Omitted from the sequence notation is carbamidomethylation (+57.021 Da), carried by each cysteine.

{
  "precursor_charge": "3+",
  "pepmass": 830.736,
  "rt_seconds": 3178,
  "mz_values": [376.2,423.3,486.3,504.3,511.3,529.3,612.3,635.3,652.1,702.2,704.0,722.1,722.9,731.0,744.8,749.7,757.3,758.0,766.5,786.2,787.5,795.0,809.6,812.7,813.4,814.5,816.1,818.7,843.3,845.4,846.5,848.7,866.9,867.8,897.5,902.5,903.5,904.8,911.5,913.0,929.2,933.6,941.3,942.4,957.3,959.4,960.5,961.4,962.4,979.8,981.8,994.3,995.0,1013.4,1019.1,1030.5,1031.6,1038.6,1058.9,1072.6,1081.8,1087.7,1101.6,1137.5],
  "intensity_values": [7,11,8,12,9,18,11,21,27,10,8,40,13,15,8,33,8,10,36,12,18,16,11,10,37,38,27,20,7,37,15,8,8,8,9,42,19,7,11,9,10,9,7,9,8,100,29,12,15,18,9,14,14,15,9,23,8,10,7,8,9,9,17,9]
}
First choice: SIAAWTETVQQSSAAGGPLMQNDK
P(correct): 99%
Also possible: none
Modified residues: none
Backbone bonds with an ion: 10 of 23
Protein match: Uncharacterized protein (Tb10.389.1520, Q389C1)
Position in protein: 134-157
Organism: Trypanosoma brucei
Peaks accounted for:
  376.2 y3
  423.3 y7 2+
  504.3 y4
  511.3 b5-H2O
  529.3 b5
  635.3 y5
  722.1 b14-H2O 2+
  731.0 b14 2+
  766.5 y15 2+ or b15 2+
  795.0 b16 2+
  814.5 b17-H2O 2+
  816.1 y16 2+
  845.4 y7
  846.5 y7 isotope
  866.9 y17 2+
  902.5 y8
  903.5 y8 isotope
  959.4 y9 or b9
  981.8 y19 2+
  994.3 b20 2+
  1030.5 y10
  1031.6 y10 isotope
  1101.6 y11

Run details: The sample was taken from Trypanosoma brucei brucei TREU927. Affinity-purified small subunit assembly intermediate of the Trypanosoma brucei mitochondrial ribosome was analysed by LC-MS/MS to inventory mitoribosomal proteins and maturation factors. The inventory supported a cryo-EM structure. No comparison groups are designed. Experimental condition: strain: TREU927; material: affinity-purified mitoribosomal small subunit assembly intermediate. The digestion used trypsin. Instrument | LTQ Orbitrap Elite. Expect fragment mass errors of up to 0.5 m/z.